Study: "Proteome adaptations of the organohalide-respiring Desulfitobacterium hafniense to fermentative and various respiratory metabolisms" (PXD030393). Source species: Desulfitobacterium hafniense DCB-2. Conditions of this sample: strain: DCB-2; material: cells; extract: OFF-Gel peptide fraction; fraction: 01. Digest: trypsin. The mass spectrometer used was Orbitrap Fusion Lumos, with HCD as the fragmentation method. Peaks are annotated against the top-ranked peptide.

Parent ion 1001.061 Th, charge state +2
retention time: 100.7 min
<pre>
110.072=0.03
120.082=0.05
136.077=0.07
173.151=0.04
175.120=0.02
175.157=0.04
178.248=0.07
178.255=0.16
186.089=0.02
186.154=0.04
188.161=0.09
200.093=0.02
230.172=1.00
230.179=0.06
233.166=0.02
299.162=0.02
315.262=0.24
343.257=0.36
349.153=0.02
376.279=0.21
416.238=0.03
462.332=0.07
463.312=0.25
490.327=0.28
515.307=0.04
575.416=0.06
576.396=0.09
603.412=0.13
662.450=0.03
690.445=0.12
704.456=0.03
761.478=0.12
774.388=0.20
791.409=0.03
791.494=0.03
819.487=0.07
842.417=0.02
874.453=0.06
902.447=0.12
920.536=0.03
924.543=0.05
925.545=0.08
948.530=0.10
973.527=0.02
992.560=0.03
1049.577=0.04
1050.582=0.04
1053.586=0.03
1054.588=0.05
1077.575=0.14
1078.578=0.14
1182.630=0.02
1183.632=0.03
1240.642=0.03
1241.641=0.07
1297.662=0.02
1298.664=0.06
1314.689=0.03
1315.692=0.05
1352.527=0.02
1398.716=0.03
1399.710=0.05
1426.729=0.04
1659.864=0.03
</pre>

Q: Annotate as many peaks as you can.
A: y1 at 376.28, y2 at 463.31, y3 at 576.40, y4 at 704.46, y5 at 761.48, y6 at 924.54, y7 at 1053.59, y8 at 1182.63, y10 at 1398.72, b1 at 343.26, b2 at 490.33, b3 at 603.41, b4 at 690.45, b5 at 819.49, b6 at 948.53, b7 at 1077.58, b8 at 1240.64, b9 at 1297.66, a1 at 315.26, a2 at 462.33, a3 at 575.42, a4 at 662.45, a5 at 791.49, a6 at 920.54, a7 at 1049.58, internal GQ at 186.09, internal YGQ at 349.15, imm F at 120.08, imm Y at 136.08, cleaved tag at 230.17, a7 iso1 at 1050.58, b7 iso1 at 1078.58, y10 iso1 at 1399.71

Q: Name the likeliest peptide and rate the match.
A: (+229.16)-LFLSEEEYGQISK(+229.16)
P(correct): 99%